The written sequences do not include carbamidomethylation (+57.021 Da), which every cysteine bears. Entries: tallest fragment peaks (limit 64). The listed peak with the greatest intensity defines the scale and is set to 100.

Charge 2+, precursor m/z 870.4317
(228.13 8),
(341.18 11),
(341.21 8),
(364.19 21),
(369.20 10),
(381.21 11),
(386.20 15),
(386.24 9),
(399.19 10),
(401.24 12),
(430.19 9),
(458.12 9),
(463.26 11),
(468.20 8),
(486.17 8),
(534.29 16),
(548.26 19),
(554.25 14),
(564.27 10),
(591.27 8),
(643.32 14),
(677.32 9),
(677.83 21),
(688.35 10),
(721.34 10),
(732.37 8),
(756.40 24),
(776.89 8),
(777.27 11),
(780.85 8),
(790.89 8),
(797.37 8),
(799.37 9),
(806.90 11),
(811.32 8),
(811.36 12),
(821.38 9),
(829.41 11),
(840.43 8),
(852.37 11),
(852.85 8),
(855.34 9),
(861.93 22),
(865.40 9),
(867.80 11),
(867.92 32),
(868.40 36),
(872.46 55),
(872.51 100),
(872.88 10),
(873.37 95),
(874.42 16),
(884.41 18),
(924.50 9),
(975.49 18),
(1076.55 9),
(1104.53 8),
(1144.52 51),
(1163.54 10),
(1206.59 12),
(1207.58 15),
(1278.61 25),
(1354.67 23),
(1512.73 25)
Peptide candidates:
1) VQGTPLPYSAGNFSSSK | fairly confident
Theoretical neutral mass: 1738.8526 Da
Precursor error: -2.2 ppm
Backbone bonds with an ion: 5 of 16
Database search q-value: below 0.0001
Measured neutral mass: 1738.849 Da
Order taken from the database: V1-Q2, G3-T4, P5-L6, P7-Y8, A10-K17
Fragment assignments: [(1144.52, "y11+"), (1512.73, "y15+"), (1354.67, "y13+"), (861.93, "parent-NH3++"), (677.83, "y13++"), (884.41, "y9+"), (386.20, "b4+"), (399.19, "y8++"), (797.37, "y8+"), (228.13, "b2+")]

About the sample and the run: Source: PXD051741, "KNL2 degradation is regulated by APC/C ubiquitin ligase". Taxon: Arabidopsis thaliana. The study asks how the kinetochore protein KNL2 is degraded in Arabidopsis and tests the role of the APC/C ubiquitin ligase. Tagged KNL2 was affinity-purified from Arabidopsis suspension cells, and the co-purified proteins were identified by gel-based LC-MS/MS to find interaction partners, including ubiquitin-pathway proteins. Proteins were subjected to digestion with trypsin. Spectrometer: maXis.